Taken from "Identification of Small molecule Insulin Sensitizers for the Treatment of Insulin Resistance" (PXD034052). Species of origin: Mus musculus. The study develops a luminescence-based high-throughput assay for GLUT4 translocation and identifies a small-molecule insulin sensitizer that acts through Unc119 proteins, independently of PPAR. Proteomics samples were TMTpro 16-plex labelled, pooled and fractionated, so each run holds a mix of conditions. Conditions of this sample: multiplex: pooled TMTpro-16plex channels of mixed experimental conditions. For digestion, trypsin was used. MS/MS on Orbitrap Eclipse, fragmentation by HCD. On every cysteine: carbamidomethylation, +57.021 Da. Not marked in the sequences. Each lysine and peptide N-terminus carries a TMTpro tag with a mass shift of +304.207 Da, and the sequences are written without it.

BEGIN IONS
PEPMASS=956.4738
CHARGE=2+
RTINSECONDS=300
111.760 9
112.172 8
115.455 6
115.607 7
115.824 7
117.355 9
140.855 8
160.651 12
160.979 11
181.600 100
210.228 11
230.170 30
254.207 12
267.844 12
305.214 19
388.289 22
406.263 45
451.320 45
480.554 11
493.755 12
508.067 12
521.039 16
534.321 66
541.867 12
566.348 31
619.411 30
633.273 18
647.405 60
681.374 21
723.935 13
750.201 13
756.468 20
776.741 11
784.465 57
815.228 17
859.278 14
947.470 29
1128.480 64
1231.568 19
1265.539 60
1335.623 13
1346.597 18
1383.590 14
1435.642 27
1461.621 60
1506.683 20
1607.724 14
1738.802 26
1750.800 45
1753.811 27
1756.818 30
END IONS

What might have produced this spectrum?
TAGIHGDCDDDK, probability 0.99

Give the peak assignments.
534.321 (b3+) | 1128.480 (y7+) | 1461.621 (b11+) | 1265.539 (y8+) | 647.405 (b4+) | 784.465 (b5+) | 451.320 (y1+) | 406.263 (b1+) | 566.348 (y2+) | 619.411 (a4+) | 947.470 (precursor-H2O++) | 1435.642 (y10+) | 681.374 (y3+) | 756.468 (a5+) | 1506.683 (y11+) | 1231.568 (b9+) | 305.214 (cleaved tag) | 1346.597 (b10+) | 633.273 (y8++)